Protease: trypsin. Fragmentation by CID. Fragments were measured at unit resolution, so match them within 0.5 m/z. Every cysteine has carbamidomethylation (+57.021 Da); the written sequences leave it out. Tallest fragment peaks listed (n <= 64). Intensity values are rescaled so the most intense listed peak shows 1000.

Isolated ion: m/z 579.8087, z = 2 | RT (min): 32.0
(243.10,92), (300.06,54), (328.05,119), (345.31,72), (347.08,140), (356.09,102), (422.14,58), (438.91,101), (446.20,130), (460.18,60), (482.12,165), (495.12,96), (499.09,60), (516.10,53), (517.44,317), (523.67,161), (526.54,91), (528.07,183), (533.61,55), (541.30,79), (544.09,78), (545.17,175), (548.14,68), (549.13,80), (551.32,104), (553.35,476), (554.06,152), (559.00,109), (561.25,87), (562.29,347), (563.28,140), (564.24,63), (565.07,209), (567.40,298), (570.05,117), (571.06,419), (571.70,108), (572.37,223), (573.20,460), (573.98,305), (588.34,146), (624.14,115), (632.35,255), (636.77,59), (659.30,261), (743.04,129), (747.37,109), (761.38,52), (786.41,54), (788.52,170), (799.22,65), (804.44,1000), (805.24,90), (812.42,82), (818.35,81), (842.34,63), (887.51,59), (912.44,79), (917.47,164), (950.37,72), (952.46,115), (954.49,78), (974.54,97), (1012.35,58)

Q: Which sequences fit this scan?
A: LAGEEAAGITAR
Estimated confidence: secure, 99%

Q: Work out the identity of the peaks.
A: 347.08 is y3 | 460.18 is y4 | 482.12 is b5-H2O | 517.44 is y5 | 553.35 is b6-H2O | 571.06 is parent-H2O++ | 588.34 is y6 | 659.30 is y7 | 788.52 is y8 | 812.42 is b9 | 917.47 is y9 | 974.54 is y10

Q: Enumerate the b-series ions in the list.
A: b9.